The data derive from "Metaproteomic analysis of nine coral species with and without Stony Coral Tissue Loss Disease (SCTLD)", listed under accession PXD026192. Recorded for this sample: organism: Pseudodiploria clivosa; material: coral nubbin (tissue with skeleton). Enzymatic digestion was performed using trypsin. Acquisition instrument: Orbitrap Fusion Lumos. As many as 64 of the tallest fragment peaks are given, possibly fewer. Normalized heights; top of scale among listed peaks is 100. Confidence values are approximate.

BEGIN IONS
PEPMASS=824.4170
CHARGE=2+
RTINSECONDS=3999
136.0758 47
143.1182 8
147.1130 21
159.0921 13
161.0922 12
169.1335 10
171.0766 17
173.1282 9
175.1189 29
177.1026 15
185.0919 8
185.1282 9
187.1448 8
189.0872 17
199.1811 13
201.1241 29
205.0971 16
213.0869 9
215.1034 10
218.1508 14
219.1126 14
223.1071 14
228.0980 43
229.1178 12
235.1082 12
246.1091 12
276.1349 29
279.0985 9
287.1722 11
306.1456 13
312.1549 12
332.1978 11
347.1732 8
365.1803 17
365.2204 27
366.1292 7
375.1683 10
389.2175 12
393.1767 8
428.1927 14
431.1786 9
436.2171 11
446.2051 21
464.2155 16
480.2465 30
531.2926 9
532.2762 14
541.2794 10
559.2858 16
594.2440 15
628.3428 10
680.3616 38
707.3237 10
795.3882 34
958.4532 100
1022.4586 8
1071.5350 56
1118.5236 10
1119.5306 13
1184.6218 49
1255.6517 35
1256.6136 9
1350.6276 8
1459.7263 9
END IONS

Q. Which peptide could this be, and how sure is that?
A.
#1 STGFALIYDSLDFAK [confident, 99%]

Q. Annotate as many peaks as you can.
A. y8+ (958.4532), y9+ (1071.5350), y10+ (1184.6218), immonium Y (136.0758), b3-H2O+ (228.0980), y6+ (680.3616), y11+ (1255.6517), y7+ (795.3882), y4+ (480.2465), internal GFA (276.1349), y2-NH3+ (201.1241), y3+ (365.2204), b5-H2O+ (446.2051), y1+ (147.1130), b2+ (189.0872), a4+ (365.1803), b2-H2O+ (171.0766), internal GF (205.0971), b5+ (464.2155), b6-H2O+ (559.2858), internal GF-CO (177.1026), y2+ (218.1508), internal FA (219.1126), internal TGF (306.1456), internal LD (229.1178), internal GFAL (389.2175), b3+ (246.1091), a2+ (161.0922), a5+ (436.2171), internal FAL (332.1978), b4-H2O+ (375.1683), internal YD (279.0985), internal DSLD (431.1786), internal AL (185.1282), b4+ (393.1767), internal YDS (366.1292)

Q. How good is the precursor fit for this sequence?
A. +0.2 ppm, based on a calculated m/z of 824.4169.

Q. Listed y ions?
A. y1, y2, y3, y4, y6, y7, y8, y9, y10 and y11.

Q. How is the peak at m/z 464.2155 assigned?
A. m/z 464.2155 is due to b5+, that is, the first 5 residues (STGFA), charge 1+.